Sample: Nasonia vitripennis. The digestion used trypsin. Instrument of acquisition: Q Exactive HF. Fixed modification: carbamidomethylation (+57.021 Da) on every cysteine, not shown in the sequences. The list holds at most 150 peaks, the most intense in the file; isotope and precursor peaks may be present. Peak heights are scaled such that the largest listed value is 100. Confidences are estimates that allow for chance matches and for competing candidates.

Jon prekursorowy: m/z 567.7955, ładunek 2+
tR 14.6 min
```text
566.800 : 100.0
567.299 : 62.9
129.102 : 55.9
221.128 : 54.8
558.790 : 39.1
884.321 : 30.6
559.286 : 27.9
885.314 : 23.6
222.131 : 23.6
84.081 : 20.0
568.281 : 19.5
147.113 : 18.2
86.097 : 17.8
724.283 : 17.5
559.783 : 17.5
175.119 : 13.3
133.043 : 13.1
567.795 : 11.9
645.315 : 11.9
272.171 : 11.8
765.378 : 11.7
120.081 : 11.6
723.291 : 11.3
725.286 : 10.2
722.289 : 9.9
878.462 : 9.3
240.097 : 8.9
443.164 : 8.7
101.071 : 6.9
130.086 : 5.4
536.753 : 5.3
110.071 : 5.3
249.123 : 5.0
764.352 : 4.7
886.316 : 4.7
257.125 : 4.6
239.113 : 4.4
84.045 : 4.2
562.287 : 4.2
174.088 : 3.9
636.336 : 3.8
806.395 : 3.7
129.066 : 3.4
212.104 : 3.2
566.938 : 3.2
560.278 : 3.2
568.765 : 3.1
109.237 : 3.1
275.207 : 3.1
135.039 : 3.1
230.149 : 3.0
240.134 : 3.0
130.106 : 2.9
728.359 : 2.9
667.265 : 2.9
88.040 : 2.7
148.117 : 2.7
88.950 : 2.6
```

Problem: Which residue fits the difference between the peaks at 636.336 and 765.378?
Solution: The separation is 129.042, consistent with glutamate (E) at residue mass 129.043.

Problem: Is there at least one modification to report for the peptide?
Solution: No, nothing to report.

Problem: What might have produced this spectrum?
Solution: QQIEEMTKK, 99%

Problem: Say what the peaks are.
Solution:
mz,ion
129.10,y1-H2O
558.79,precursor-H2O++
559.29,precursor-H2O++ 13C
84.08,imm. K-NH3
147.11,y1
86.10,imm. L/I
559.78,precursor-H2O++ 13C2
567.80,precursor++
765.38,y6
878.46,y7
240.10,b2-NH3
101.07,a1
130.09,y1-NH3
257.13,b2
239.11,b2-H2O
84.05,imm. E-H2O
636.34,y5
275.21,y2
130.11,y1-H2O 13C
148.12,y1 13C

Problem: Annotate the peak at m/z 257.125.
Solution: m/z: 257.125 | Ion: b2 | Description: the first 2 residues (QQ), charge 1+

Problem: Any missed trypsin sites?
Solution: Missed after K8; count 1.

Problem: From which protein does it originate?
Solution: type I protein arginine methyltransferase (100122160, A0A7M7QAJ3), residues 179 to 187.

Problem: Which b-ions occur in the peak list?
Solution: b2.